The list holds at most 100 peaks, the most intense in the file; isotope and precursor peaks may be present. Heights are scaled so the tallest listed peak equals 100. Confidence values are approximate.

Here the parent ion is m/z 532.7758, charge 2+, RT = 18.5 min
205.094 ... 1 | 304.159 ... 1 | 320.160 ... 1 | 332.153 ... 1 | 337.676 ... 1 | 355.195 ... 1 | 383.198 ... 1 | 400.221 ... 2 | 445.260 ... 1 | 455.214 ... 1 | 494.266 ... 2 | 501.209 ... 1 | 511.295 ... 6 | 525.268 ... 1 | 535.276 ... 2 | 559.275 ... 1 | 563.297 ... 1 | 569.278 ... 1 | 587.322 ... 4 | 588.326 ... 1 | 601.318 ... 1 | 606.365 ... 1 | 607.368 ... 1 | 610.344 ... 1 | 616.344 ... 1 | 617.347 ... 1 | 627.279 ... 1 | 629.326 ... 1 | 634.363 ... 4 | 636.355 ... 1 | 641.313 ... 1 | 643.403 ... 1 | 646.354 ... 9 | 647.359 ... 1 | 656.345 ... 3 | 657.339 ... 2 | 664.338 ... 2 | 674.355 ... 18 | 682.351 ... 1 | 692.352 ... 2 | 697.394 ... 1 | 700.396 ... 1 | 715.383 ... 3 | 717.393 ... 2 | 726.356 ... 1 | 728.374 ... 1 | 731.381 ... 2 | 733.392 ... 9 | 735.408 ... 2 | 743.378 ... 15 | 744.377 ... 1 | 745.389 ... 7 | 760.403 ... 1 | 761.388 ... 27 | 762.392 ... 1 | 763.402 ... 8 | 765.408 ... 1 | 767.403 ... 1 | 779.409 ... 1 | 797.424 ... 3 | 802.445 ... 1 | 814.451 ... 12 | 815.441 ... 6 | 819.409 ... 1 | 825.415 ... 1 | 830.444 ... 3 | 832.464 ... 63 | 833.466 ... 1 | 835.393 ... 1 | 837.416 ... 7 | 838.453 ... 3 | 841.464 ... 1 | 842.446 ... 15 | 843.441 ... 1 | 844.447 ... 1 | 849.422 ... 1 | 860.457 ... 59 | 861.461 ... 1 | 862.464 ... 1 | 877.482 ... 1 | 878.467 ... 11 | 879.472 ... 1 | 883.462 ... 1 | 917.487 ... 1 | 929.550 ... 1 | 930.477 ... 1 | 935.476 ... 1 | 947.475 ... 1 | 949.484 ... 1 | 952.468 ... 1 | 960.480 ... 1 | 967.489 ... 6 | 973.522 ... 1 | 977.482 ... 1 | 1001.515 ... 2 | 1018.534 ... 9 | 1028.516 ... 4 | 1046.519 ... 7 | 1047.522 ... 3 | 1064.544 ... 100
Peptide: PERKYSVW
Probability: 0.99
Runners-up: none
Modifications: none; Chemical formula: C50H73N13O13; Precursor error: -7.5 ppm; Share of listed intensity explained: 72%; Backbone bonds with an ion: 7 of 7; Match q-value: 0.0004; Order taken from the database: none
Peak labels:
y1	205.09
y2	304.16
b5 2+	337.68
b3	383.20
b4-NH3	494.27
b4	511.30
a5	646.35
a5 iso1	647.36
b5-H2O	656.35
b5-NH3	657.34
y5-H2O	664.34
b5	674.36
y5	682.35
a6	733.39
b6-H2O	743.38
b6-H2O iso1	744.38
b6	761.39
b6 iso1	762.39
a7	832.46
a7 iso1	833.47
y6	838.45
b7-H2O	842.45
b7-H2O iso1	843.44
b7-H2O iso2	844.45
b7	860.46
b7 iso1	861.46
b7 iso2	862.46
y7-H2O	949.48
y7	967.49
parent	1064.54

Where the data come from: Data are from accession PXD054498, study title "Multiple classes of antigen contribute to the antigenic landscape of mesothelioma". Biological source: Homo sapiens. The sample: material: pleural effusion cells; clinical group: epithelioid malignant pleural mesothelioma; extract: HLA class I peptides (W6/32 immunoprecipitation). Prep note: protease digestion skipped. The spectra were recorded on Bruker Daltonics timsTOF series.